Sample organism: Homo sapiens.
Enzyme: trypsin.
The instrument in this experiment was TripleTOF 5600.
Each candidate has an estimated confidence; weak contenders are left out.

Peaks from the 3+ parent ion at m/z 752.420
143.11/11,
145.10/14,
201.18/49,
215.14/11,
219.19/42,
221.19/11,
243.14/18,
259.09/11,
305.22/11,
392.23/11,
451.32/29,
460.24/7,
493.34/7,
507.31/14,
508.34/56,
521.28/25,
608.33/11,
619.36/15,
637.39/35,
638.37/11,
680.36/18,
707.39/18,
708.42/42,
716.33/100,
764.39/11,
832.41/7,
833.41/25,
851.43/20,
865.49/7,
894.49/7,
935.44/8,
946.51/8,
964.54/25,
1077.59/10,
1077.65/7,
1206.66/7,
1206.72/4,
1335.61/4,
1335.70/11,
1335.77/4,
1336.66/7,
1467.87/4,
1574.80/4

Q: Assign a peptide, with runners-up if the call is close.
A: (itraq8)-SEWGSLLEELVAEGK(itraq8) [99%]

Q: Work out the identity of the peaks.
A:
451.32 y1
508.34 y2
521.28 b2
619.36 y3-H2O
637.39 y3
708.42 y4
764.39 b4
833.41 b5-H2O
851.43 b5
1077.59 b7
1335.70 b9

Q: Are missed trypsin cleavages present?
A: No missed sites.

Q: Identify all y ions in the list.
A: y1, y2, y3 and y4.

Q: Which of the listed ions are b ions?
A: b2, b4, b5, b7 and b9.